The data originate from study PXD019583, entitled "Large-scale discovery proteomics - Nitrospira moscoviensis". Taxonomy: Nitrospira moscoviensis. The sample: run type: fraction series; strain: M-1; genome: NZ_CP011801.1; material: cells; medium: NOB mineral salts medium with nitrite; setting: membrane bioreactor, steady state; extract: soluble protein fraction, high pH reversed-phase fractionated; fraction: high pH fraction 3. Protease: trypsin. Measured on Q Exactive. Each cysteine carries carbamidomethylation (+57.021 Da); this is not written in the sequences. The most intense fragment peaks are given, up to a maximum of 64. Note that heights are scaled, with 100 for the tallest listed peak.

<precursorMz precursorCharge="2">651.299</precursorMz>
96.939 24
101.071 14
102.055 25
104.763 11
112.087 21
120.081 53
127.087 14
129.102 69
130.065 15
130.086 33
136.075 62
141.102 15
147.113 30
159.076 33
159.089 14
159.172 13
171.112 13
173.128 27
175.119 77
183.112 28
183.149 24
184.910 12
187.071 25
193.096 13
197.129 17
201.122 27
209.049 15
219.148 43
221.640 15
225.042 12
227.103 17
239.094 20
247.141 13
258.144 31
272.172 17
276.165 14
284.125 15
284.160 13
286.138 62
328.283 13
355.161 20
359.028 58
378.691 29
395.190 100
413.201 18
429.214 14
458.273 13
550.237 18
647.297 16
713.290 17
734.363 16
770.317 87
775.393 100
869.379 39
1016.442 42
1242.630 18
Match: DGIFVGYCTNR [99%]
Modified residues: only the fixed ones
Formula: C56H84N16O18S
Species: Nitrospira moscoviensis
Neutral mass: 1300.583 Da
Peak labels:
175.12 y1
550.24 y4
713.29 y5
770.32 y6
869.38 y7
1016.44 y8
286.14 b3
734.36 b7-H2O
258.14 a3
112.09 imm R-NH3
120.08 imm F
136.08 imm Y